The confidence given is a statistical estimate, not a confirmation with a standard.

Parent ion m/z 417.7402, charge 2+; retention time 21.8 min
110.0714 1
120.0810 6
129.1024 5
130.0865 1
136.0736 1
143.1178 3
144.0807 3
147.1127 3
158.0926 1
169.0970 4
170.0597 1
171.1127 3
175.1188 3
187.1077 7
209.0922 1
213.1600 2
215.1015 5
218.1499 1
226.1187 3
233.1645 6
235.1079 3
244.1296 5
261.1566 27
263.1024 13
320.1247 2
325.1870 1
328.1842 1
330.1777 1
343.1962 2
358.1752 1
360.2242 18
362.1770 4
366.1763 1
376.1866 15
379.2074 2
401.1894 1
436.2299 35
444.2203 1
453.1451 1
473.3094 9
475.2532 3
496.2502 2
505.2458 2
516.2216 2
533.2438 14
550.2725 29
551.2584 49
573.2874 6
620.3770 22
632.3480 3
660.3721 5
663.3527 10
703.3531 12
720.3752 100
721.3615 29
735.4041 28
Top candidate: VDFLVNK
Estimated probability: 0.99
Mods: none
Molecular formula: C39H63N9O11
Mass error: +1.4 ppm
From protein: PB1 domain-containing protein (PPAR00522_LOCUS13407, A0A7S0V5M7)
Location: 68-74
Order taken from the database: none
Fragment ions:
Imm-F 120.0810
y1-H2O 129.1024
y1-NH3 130.0865
y1 147.1127
a2 187.1077
b2 215.1015
y2-NH3 244.1296
y2 261.1566
y3-NH3 343.1962
y3 360.2242
int. DFL 376.1866
y4 473.3094
b4 475.2532
y5 620.3770
y6 735.4041
Further peaks fit a co-eluting peptide: IGINGFGR, charge 2, m/z 417.24; its peaks: b2 171.1127, y1 175.1188, y3 379.2074, y4 436.2299, y5 550.2725, y7 720.3752

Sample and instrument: Sample origin: Polytomella sp. SAG 198.80. Recorded for this sample: strain: SAG 198.80; material: cells; medium: HBP medium with butyrate (1 gC/L); time: exponential growth phase. The digestion used trypsin. Instrument for these spectra: Q Exactive HF.